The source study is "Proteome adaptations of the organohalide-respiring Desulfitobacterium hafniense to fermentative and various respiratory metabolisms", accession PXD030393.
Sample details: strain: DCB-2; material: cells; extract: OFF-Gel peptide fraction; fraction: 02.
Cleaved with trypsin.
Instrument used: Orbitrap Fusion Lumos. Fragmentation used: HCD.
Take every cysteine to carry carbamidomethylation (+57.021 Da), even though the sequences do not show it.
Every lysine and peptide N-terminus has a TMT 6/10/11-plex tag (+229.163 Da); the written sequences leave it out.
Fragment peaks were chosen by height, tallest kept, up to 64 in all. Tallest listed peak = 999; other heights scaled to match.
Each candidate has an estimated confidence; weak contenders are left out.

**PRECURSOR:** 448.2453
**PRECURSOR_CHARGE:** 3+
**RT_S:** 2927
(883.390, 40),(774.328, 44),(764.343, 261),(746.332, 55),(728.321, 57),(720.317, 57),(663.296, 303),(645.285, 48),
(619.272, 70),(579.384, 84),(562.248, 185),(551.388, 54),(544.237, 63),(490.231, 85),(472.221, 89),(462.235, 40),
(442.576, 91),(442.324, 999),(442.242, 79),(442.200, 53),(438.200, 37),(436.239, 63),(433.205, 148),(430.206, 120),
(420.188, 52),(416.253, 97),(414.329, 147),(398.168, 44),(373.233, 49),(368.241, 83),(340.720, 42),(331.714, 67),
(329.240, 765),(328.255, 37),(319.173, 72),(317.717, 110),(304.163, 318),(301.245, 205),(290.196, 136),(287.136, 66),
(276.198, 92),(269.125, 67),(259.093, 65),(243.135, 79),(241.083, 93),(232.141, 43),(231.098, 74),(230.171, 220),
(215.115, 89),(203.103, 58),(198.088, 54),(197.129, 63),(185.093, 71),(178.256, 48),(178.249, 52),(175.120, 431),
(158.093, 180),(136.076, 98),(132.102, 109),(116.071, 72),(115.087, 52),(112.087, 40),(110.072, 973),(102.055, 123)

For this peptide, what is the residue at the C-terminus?
Arginine (R).

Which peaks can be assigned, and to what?
y1 (175.120), y2 (304.163), y3 (433.205), y4 (562.248), y5 (663.296), y6 (764.343), b1 (329.240), b2 (442.324), b3 (579.384), b3++ (290.196), b4++ (340.720), y1-NH3 (158.093), y2-NH3 (287.136), y4-H2O (544.237), y5-H2O (645.285), y6-H2O (746.332), y7-H2O (883.390), y7-H2O++ (442.200), b4-H2O++ (331.714), a1 (301.245), a2 (414.329), a3 (551.388), p-H2O+++ (442.242), int TT-H2O (185.093), int TT (203.103), int TE (231.098), int EE-H2O (241.083), int EE (259.093), imm E (102.055), imm H (110.072), imm R-NH3 (112.087), whole tag (230.171), p-H2O+++ isotope (442.576)

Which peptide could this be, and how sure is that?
{"VIHTTEEER": "very strong, 99%"}

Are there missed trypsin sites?
There are none.